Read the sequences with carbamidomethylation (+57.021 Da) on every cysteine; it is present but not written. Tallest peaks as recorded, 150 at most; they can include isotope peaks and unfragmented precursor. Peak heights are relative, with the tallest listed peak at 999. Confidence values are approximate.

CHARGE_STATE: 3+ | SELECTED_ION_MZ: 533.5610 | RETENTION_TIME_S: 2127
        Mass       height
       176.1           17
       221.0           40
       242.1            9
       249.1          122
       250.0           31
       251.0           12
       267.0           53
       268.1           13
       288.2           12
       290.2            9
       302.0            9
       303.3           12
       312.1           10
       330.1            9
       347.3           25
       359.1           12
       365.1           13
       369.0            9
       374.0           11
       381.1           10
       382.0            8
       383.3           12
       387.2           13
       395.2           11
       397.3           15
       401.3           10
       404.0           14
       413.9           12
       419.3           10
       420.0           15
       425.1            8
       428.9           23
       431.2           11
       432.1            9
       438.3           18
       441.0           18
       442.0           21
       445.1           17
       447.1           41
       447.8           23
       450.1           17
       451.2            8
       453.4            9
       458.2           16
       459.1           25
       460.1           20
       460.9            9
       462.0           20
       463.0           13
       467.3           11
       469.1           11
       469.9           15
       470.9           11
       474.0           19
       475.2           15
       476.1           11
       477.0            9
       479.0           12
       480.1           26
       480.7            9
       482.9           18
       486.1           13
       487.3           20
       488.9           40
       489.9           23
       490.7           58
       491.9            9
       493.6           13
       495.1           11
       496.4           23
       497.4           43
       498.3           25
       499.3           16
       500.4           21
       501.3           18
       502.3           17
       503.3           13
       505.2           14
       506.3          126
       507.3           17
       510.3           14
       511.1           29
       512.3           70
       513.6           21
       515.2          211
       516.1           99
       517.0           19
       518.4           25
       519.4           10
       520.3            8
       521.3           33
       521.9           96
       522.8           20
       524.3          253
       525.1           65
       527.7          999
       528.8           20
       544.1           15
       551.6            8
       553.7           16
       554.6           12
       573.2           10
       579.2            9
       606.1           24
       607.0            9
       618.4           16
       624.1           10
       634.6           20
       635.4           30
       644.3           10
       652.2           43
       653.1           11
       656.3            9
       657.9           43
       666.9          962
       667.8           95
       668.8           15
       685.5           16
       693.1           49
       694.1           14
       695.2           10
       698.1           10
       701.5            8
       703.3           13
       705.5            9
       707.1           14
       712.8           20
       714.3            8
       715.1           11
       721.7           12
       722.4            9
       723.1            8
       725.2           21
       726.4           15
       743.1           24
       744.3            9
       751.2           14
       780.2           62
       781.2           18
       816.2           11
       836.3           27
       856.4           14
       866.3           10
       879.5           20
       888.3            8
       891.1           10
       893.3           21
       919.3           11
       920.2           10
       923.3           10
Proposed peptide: EHPESYYSFM[Oxidation]HR, very strong, 99%
Mods: oxidation on M10
Formula: C71H95N19O22S
Precursor error: -0.5 ppm
Bond coverage: 5 of 11
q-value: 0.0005
Protein match: Glucosamine-6-phosphate deaminase (nagB, P0A760)
Species: Escherichia coli
Order taken from the database: E1-H2, P3-Y6, Y7-S8, M10-H11
Fragment assignments: precursor-18^3 (527.7) | y10^2 (666.9) | b2-18 (249.1) | b2 (267.0) | b8^2 (497.4) | y3 (459.1) | y6^2 (428.9) | b11^2 (712.8)

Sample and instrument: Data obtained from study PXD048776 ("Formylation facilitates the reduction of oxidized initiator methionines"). The sample was prepared from Escherichia coli. Sample details: method: C18 nanoLC, Orbitrap Fusion Lumos, positive mode, DDA CID. Cleaved with trypsin. Fragmentation mode: CID. Low-resolution MS/MS; allow 0.5 m/z on fragment masses.